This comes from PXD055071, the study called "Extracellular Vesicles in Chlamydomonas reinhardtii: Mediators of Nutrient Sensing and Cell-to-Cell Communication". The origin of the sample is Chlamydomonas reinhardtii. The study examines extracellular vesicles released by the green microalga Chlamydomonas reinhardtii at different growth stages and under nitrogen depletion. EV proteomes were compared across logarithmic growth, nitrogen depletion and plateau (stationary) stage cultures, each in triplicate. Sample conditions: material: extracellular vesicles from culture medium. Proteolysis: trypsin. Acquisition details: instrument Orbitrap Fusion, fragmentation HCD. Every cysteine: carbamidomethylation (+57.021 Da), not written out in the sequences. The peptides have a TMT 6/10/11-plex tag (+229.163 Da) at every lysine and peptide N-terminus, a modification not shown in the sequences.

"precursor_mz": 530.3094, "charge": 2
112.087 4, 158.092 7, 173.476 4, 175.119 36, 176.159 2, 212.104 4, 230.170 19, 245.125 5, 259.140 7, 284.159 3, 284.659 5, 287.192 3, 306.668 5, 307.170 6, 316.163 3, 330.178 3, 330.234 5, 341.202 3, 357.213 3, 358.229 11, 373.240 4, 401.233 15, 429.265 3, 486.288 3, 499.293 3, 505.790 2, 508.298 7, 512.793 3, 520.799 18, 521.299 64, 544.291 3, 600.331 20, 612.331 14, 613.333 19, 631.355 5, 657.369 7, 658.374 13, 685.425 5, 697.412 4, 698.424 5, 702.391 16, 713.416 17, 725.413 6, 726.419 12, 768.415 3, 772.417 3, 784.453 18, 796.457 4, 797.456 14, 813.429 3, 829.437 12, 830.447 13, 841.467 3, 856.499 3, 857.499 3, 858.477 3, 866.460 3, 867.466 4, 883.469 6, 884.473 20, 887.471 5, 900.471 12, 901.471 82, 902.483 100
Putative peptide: QAGNLATR
Probability correct: 0.99
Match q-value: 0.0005; Organism: Chlamydomonas reinhardtii; Residues whose order the peaks leave open: none
Ions assigned: {"175.119": "y1+", "631.355": "y6+", "702.391": "y7+", "358.229": "b1+", "429.265": "b2+", "486.288": "b3+", "600.331": "b4+", "713.416": "b5+", "784.453": "b6+", "158.092": "y1-NH3+", "259.140": "y2-NH3+", "330.178": "y3-NH3+", "330.234": "a1+", "685.425": "a5+", "112.087": "imm R-NH3", "230.170": "whole tag"}
Probable second peptide in the scan: GNPNIASR, 2+, precursor 529.30. Ions: b2+ 401.233, b4+ 612.331, y6+ 657.369, b5+ 725.413, b6+ 796.457